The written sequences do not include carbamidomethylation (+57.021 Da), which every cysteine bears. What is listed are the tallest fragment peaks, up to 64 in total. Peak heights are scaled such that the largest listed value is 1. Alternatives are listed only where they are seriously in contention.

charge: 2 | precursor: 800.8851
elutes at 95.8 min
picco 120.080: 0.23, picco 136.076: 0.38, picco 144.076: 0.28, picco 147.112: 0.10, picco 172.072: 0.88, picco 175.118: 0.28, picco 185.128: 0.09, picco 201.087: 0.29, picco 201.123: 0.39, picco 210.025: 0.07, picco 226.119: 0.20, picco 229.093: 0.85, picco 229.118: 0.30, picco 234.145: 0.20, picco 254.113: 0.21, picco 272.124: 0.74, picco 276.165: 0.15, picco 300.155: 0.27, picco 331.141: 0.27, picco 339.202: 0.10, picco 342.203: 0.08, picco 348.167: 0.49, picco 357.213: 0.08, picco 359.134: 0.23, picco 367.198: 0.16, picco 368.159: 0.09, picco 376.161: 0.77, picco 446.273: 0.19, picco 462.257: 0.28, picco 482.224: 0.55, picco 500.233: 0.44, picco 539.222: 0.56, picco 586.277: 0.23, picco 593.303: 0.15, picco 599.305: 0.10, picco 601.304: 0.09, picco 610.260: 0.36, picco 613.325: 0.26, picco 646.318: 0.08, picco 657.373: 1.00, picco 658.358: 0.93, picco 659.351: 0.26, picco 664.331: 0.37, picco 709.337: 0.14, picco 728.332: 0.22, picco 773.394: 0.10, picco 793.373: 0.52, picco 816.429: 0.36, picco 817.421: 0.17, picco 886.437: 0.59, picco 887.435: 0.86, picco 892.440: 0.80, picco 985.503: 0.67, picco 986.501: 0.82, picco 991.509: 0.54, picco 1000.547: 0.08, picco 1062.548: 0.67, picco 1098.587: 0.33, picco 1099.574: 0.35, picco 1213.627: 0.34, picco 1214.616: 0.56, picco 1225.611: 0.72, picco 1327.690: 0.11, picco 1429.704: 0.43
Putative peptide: [Carbamyl]-QGFYAVVEAMIDSK (high, 90%)
PTMs: carbamylation on the N-terminus | Elemental formula: C71H109N17O23S | Precursor mass error: -2.9 ppm | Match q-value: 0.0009 | Protein match: Phycobiliprotein ApcE (apcE, Q55544) | Protein's organism: Synechocystis sp. | Precursor neutral mass: 1599.756 Da
Fragment annotation:
120.08 → imm(F)
136.08 → imm(Y)
144.08 → a1+
147.11 → y1+
172.07 → b1+
201.09 → EA internal
201.12 → VE-CO internal
229.09 → b2+
229.12 → VE internal
234.15 → y2+
300.16 → VEA internal
348.17 → a3+
359.13 → b3-NH3+
368.16 → GFY internal
376.16 → b3+
462.26 → y4+
539.22 → b4+
593.30 → y5+
610.26 → b5+
646.32 → y6-H2O+
664.33 → y6+
709.34 → b6+
793.37 → y7+
892.44 → y8+
991.51 → y9+
1062.55 → y10+
1225.61 → y11+
1429.70 → y13+

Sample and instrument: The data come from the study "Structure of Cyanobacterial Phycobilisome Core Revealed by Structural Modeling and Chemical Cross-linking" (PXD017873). The sample material stems from Synechocystis sp. PCC 6803 substr. GT-S. Recorded for this sample: treatment: BS3 chemical cross-linking. Protein digestion was performed with trypsin. For these measurements the instrument was Q Exactive HF.